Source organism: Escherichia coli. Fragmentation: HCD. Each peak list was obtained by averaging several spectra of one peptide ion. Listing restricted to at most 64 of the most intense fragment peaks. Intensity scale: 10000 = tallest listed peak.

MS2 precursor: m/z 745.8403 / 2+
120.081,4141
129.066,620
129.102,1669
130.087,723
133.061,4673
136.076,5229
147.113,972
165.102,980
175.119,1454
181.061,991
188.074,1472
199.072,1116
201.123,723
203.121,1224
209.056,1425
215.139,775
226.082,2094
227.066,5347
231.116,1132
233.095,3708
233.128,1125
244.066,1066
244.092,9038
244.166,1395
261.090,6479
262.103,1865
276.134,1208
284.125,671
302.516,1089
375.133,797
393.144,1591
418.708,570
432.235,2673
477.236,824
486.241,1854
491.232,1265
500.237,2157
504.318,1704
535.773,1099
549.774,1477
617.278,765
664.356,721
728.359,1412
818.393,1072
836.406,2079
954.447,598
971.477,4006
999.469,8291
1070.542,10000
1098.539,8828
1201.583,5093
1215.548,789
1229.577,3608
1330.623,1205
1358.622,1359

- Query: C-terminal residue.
  N = asparagine.

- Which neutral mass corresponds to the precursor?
  1489.666 Da. Working: subtract the proton mass 1.00728 from the m/z, then multiply by 2.

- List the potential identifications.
  FQRPYGSYVMEN
Confidence: high, 99%

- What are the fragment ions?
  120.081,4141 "imm(F)"
129.066,620 "n/a"
129.102,1669 "n/a"
130.087,723 "n/a"
133.061,4673 "y1"
136.076,5229 "imm(Y)"
147.113,972 "n/a"
165.102,980 "n/a"
175.119,1454 "n/a"
181.061,991 "n/a"
188.074,1472 "n/a"
199.072,1116 "n/a"
201.123,723 "n/a"
203.121,1224 "int. VM-CO"
209.056,1425 "n/a"
215.139,775 "n/a"
226.082,2094 "n/a"
227.066,5347 "n/a"
231.116,1132 "int. VM"
233.095,3708 "int. ME-CO"
233.128,1125 "n/a"
244.066,1066 "n/a"
244.092,9038 "y2-H2O"
244.166,1395 "n/a"
261.090,6479 "int. ME"
262.103,1865 "y2"
276.134,1208 "b2"
284.125,671 "n/a"
302.516,1089 "n/a"
375.133,797 "y3-H2O"
393.144,1591 "y3"
418.708,570 "b7(2+)"
432.235,2673 "b3"
477.236,824 "n/a"
486.241,1854 "n/a"
491.232,1265 "b8-H2O(2+)"
500.237,2157 "b8(2+)"
504.318,1704 "n/a"
535.773,1099 "n/a"
549.774,1477 "b9(2+)"
617.278,765 "n/a"
664.356,721 "n/a"
728.359,1412 "n/a"
818.393,1072 "b7-H2O"
836.406,2079 "b7"
954.447,598 "n/a"
971.477,4006 "a8"
999.469,8291 "b8"
1070.542,10000 "a9"
1098.539,8828 "b9"
1201.583,5093 "a10"
1215.548,789 "y10"
1229.577,3608 "b10"
1330.623,1205 "a11"
1358.622,1359 "b11"

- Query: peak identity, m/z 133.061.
  m/z 133.061 is due to y1, that is, the last residue (N), charge 1+.

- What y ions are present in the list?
  y1, y2, y3 and y10.